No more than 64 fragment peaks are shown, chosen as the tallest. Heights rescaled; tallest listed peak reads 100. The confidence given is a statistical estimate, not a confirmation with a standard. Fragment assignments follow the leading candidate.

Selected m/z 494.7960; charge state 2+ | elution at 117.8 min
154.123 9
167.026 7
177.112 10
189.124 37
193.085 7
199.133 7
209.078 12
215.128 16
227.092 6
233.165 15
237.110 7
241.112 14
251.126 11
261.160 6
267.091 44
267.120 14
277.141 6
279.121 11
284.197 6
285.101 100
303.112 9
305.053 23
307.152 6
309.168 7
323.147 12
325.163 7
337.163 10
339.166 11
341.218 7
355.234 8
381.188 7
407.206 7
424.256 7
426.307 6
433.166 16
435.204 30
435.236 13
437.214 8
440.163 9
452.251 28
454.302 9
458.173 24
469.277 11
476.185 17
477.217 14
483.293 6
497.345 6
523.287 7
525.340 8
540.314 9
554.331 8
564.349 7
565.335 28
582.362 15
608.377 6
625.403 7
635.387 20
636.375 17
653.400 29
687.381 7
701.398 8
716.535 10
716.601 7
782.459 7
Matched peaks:
| m/z | ion |
|---|---|
| 189.124 | y2 |
| 284.197 | internal GLL |
| 339.166 | b4-17 |
| 341.218 | internal AVGL |
| 355.234 | internal GLLA |
| 452.251 | b5-17 |
| 469.277 | b5 |
| 564.349 | b6-18 |
| 565.335 | b6-17 |
| 582.362 | b6 |
| 625.403 | a7 |
| 635.387 | b7-18 |
| 636.375 | b7-17 |
| 653.400 | b7 |
| 782.459 | b8-18 |
Best hit: QAVGLLAFLG
Estimated confidence: 85%
PTMs: none | Chemical formula: C47H77N11O12 | Monoisotopic mass: 987.5753 Da | Precursor mass error: +2.2 ppm | Backbone bonds with an ion: 4 of 9 | Protein: Fractalkine (Cx3cl1, O35188) | Residues: 339-348 | Order not shown by the fragments: Q1-L5, L9-G10

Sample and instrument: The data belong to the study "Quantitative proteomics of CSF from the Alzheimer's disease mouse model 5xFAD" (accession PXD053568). This sample is of Mus musculus origin. Sample details: material: cerebrospinal fluid. Digested with trypsin. Mass spectrometer Q Exactive HF, fragmentation HCD.